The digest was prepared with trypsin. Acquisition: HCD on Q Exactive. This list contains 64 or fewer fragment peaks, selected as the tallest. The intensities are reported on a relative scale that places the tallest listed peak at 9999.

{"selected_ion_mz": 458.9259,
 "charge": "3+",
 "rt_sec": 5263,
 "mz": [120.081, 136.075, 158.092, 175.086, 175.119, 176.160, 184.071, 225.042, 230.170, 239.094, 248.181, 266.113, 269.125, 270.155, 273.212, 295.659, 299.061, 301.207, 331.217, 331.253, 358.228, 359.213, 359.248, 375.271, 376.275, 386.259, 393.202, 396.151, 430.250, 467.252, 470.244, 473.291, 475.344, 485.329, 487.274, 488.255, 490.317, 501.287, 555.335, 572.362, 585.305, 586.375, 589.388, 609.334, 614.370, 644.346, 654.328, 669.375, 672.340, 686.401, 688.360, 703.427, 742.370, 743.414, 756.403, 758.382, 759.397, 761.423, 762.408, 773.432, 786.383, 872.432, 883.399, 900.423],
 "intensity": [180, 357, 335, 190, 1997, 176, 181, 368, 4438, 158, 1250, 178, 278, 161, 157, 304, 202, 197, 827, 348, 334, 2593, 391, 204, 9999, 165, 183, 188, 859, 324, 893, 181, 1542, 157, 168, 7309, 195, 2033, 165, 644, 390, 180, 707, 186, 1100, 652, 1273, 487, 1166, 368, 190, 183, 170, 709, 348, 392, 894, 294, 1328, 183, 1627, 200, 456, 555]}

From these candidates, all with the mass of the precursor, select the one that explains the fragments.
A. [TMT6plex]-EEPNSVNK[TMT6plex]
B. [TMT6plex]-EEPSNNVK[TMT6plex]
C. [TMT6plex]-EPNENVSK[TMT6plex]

[TMT6plex]-EEPSNNVK[TMT6plex], listed as B. Per candidate, the matched b and y ions number 7 for A, 10 for B and 2 for C.

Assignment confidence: 99%
Peaks accounted for: y1 +K[TMT6plex] (376.275) | y2 +V (475.344) | y3 +N (589.388) | y4 +N (703.427) | b1 +[TMT6plex]-E (359.213) | b2 +E (488.255) | b3 +P (585.305) | b4 +S (672.340) | b5 +N (786.383) | b6 +N (900.423) | y1-NH3 (359.248) | y3-NH3 (572.362) | y4-NH3 (686.401) | y5-NH3 (773.432) | b2-H2O (470.244) | b4-H2O (654.328) | b6-NH3 (883.399) | a1 (331.217) | a4 (644.346) | a6 (872.432) | tag ion (230.170)